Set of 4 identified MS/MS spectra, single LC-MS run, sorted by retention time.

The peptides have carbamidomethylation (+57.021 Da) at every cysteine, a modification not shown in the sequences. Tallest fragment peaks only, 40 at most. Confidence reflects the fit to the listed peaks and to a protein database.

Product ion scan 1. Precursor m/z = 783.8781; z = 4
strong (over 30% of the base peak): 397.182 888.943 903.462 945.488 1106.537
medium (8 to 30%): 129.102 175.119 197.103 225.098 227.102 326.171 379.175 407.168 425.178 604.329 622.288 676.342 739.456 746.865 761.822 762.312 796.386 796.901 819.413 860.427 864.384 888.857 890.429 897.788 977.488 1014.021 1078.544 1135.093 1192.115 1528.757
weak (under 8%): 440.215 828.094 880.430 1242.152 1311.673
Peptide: AESHPEVNIEHLGQVVQCSREEGLVCR
Posterior probability: 0.90
Formula: C129H210N42O45S2
Matched intensity: 64%
Neutral mass: 3131.483 Da
Peaks accounted for:
| m/z | ion |
|---|---|
| 175.119 | y1+ +R |
| 604.329 | y5+ |
| 746.865 | y12++ |
| 796.386 | y13++ +V |
| 860.427 | y14++ +Q |
| 888.943 | y15++ +G |
| 945.488 | y16++ +L |
| 1014.021 | y17++ +H |
| 676.342 | y17+++ |
| 1078.544 | y18++ +E |
| 1135.093 | y19++ +I |
| 1192.115 | y20++ +N |
| 828.094 | y21+++ +V |
| 903.462 | y23+++ +PE |
| 425.178 | b4+ |
| 864.384 | b8+ |
| 977.488 | b9+ +I |
| 1106.537 | b10+ +E |
| 622.288 | b11++ +H |
| 880.430 | y15-NH3++ |
| 407.168 | b4-H2O+ |

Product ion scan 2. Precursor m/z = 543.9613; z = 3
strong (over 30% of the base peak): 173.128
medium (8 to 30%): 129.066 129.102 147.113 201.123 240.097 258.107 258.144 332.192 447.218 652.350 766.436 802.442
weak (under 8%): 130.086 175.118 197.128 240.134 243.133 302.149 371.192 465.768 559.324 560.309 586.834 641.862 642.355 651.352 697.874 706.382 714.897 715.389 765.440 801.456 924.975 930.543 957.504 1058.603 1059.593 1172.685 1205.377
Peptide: SIEQLEKELLN(deam)GQK
Posterior probability: 0.99
Formula: C70H120N18O26
Matched intensity: 66%
Neutral mass: 1628.862 Da
Peaks accounted for:
| m/z | ion |
|---|---|
| 147.113 | y1+ +K |
| 332.192 | y3+ +GQ |
| 447.218 | y4+ +N(deam) |
| 560.309 | y5+ +L |
| 802.442 | y7+ +EL |
| 930.543 | y8+ +K |
| 465.768 | y8++ |
| 1059.593 | y9+ +E |
| 586.834 | y10++ +L |
| 715.389 | y12++ +EQ |
| 201.123 | b2+ +SI |
| 957.504 | b8+ |
| 129.102 | y1-H2O+ |
| 130.086 | y1-NH3+ |
| 258.144 | y2-NH3+ |
| 641.862 | y11-H2O++ |
| 642.355 | y11-NH3++ |
| 706.382 | y12-H2O++ |
| 173.128 | a2+ |

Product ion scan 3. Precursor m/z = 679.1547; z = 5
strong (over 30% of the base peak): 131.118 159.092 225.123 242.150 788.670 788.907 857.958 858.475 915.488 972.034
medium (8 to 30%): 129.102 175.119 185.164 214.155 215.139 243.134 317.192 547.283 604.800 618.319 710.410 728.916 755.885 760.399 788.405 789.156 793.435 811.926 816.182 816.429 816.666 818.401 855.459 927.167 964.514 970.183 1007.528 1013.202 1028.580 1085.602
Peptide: LQLEETDHQKNLLDEELQRLKAEATEAAR
Posterior probability: 0.90
Formula: C143H239N43O52
Matched intensity: 29%
Neutral mass: 3390.737 Da
Peaks accounted for:
| m/z | ion |
|---|---|
| 175.119 | y1+ +R |
| 317.192 | y3+ +AA |
| 547.283 | y5+ +TE |
| 618.319 | y6+ +A |
| 818.401 | y8+ +AE |
| 728.916 | y13++ |
| 793.435 | y14++ +E |
| 857.958 | y15++ +E |
| 242.150 | b2+ +LQ |
| 225.123 | b2-NH3+ |
| 214.155 | a2+ |

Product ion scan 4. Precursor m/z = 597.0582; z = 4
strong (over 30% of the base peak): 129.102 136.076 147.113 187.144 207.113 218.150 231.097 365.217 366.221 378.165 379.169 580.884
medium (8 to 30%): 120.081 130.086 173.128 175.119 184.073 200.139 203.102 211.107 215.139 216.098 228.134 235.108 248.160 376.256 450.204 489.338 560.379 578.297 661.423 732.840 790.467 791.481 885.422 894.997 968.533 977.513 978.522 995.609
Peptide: AYTNFDAERDALNIETAIKTK picked at isotope +1
Posterior probability: 0.90
Formula: C104H166N28O36
Matched intensity: 38%
Neutral mass: 2384.204 Da (M+1 peak)
Peaks accounted for:
| m/z | ion |
|---|---|
| 147.113 | y1+ +K |
| 248.160 | y2+ +T |
| 376.256 | y3+ +K |
| 489.338 | y4+ +I |
| 560.379 | y5+ +A |
| 661.423 | y6+ +T |
| 790.467 | y7+ +E |
| 235.108 | b2+ +AY |
| 129.102 | y1-H2O+ |
| 130.086 | y1-NH3+ |
| 207.113 | a2+ |
| 120.081 | F immonium |
| 136.076 | Y immonium |

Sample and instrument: The sample was prepared from Homo sapiens. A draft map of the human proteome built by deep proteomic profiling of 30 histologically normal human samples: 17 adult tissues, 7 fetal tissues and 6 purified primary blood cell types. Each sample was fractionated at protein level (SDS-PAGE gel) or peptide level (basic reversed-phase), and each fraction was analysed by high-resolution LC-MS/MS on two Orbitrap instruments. Sample conditions: clinical group: histologically normal; time: fetal; material: gut; extract: basic reversed-phase peptide fractionation; method: basic reversed-phase fractionation, LTQ Orbitrap Elite; fraction: 10. The enzyme used for digestion was trypsin. Fragmentation used: HCD.